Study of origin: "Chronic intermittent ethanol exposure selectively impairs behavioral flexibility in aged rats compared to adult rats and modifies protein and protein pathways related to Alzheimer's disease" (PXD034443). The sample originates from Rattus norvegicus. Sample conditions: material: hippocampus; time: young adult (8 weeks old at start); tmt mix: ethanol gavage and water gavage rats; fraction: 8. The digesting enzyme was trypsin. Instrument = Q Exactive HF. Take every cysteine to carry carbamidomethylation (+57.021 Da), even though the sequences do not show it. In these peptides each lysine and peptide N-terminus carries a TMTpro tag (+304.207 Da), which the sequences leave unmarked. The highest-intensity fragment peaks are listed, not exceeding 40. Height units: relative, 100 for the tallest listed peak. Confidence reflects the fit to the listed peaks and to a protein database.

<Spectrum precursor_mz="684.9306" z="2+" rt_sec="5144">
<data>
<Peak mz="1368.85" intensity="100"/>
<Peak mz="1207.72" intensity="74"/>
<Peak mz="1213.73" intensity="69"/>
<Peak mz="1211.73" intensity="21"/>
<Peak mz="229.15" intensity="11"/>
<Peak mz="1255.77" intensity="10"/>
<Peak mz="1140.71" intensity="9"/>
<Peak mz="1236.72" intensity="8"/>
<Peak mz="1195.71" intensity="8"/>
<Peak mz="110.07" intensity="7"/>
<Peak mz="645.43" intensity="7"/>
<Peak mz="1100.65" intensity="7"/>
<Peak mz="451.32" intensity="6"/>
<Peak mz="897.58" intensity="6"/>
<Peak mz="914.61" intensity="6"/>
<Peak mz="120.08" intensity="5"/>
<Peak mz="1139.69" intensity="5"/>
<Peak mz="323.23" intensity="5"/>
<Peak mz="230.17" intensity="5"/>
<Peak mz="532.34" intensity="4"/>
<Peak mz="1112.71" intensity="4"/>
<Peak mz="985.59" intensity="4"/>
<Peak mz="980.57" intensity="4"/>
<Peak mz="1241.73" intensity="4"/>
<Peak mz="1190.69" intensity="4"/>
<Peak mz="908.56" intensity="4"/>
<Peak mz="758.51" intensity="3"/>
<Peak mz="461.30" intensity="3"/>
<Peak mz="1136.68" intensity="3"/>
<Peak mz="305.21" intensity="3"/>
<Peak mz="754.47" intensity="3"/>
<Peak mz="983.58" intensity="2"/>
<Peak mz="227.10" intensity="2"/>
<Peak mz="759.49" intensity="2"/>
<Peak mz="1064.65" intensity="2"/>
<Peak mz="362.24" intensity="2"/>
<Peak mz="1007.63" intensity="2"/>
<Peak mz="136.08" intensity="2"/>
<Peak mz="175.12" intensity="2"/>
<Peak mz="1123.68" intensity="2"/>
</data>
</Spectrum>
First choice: GVALLRPEPL
Confidence: fairly high
Close rivals: none
Formula: C57[13C]7H110N14[15N]2O16; Theoretical neutral mass: 1367.8461 Da; Cleavages seen: 7 of 9; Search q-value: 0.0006; Cleavage: one end was not made by the enzyme; Order not shown by the fragments: P7-E8, P9-L10
Peak identities: 229.15 = y2, 908.56 = y8, 1007.63 = y9, 362.24 = b1, 461.30 = b2, 532.34 = b3, 645.43 = b4, 758.51 = b5, 914.61 = b6, 1140.71 = b8, 897.58 = b6-NH3, 1123.68 = b8-NH3, 1112.71 = a8, 1368.85 = precursor, 305.21 = intact tag